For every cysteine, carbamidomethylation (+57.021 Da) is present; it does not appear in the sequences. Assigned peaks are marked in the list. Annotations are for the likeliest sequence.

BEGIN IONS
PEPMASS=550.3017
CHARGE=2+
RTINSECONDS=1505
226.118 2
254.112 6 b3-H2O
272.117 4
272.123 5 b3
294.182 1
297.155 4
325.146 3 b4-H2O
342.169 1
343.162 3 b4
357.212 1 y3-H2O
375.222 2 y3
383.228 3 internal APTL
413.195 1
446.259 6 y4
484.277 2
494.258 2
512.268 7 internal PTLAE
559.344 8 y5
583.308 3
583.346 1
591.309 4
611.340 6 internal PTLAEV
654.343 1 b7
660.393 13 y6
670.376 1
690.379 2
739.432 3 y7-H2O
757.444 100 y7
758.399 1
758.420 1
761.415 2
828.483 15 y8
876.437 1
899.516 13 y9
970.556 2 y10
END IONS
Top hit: EAAAPTLAEVK - 99%
PTMs: none; Theoretical neutral mass: 1098.5921 Da; Precursor mass error: -2.9 ppm; Cleavages seen: 8 of 10; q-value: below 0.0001; Species: Caulobacter vibrioides; Measured neutral mass: 1098.589 Da

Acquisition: Taxon: Caulobacter vibrioides NA1000. Experimental condition: strain: NA1000; medium: PYE. Enzymatic digestion was performed using trypsin. Which instrument? timsTOF Pro.